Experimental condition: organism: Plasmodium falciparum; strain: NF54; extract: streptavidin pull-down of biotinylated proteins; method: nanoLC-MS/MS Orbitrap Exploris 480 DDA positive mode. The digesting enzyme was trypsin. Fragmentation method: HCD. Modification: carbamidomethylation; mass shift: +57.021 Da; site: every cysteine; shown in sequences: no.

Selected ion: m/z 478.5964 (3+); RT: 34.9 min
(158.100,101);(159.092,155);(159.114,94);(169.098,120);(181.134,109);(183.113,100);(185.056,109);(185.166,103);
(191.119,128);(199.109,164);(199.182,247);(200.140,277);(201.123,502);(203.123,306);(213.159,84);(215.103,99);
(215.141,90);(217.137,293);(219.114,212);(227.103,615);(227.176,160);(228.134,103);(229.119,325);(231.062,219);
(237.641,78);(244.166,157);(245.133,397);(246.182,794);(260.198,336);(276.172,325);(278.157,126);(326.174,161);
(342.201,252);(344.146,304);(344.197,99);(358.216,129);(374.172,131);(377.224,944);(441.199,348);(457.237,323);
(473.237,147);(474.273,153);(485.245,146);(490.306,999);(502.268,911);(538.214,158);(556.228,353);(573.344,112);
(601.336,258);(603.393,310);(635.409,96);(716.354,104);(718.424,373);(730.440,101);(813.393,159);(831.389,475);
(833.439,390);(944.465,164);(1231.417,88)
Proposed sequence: KFPEVDDLIMVK, 99%
Modified residues: none
Chemical formula: C66H108N14O19S
Calculated mass: 1432.7636 Da
Backbone bonds with an ion: 8 of 11
Observed mass: 1432.767 Da
Stretches of unproven order: K1-F2, P3-E4, V11-K12
Peaks accounted for: y2+ = 246.182; y3+ = 377.224; y4+ = 490.306; y5+ = 603.393; y6+ = 718.424; y7+ = 833.439; b2+ = 276.172; b4+ = 502.268; b5+ = 601.336; b6+ = 716.354; b7+ = 831.389; b8+ = 944.465; b4-NH3+ = 485.245; b7-H2O+ = 813.393; a4+ = 474.273; a5+ = 573.344; int. PE-CO = 199.109; int. LI-CO = 199.182; int. EV-CO = 201.123; int. VD = 215.103; int. IM-CO = 217.137; int. PE = 227.103; int. LI = 227.176; int. EV = 229.119; int. DD = 231.062; int. IM = 245.133; int. PEV = 326.174; int. DLI = 342.201; int. EVD = 344.146; int. LIM = 358.216; int. FPE = 374.172; int. PEVD = 441.199; int. PEVDD = 556.228